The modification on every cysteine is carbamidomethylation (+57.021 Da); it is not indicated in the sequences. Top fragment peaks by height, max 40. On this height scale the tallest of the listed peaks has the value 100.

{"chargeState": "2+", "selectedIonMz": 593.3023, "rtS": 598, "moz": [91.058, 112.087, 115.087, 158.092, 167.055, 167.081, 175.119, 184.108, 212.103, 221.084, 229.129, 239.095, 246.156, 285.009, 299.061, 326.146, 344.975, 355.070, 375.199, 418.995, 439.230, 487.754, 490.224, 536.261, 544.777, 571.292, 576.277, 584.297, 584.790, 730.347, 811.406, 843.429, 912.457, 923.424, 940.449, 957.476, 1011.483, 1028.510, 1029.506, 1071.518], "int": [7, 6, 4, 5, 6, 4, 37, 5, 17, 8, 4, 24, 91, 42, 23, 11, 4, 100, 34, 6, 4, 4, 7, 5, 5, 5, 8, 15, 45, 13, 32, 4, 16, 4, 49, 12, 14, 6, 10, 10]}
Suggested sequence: PNNLTRDEAR
Estimated probability: 99%
Modifications: none
Elemental formula: C47H80N18O18
Error: +0.2 ppm
Intensity explained: 64%
Cleavages seen: 8 of 9
From protein: Aminopeptidase N (FRAAL1858, Q0RPM3)
Location: 2-11
Organism: Frankia alni
Order not fixed by the main ion series: T5-R6
Peak assignments: immonium R-17 = 112.087 | y1-17 = 158.092 | y1 = 175.119 | a2 = 184.108 | b2 = 212.103 | y2-17 = 229.129 | y2 = 246.156 | b3 = 326.146 | y3 = 375.199 | b4 = 439.230 | y8(2+) = 487.754 | y4 = 490.224 | y9-17(2+) = 536.261 | y9(2+) = 544.777 | p-18(2+) = 584.297 | p-17(2+) = 584.790 | y6-17 = 730.347 | b7 = 811.406 | y7-17 = 843.429 | a8 = 912.457 | b8-17 = 923.424 | b8 = 940.449 | y8-17 = 957.476 | b9 = 1011.483 | y9-17 = 1071.518

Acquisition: This one is from Frankia alni ACN14a. Sample details: strain: ACN14a. The digestion used trypsin. Instrument = Q Exactive.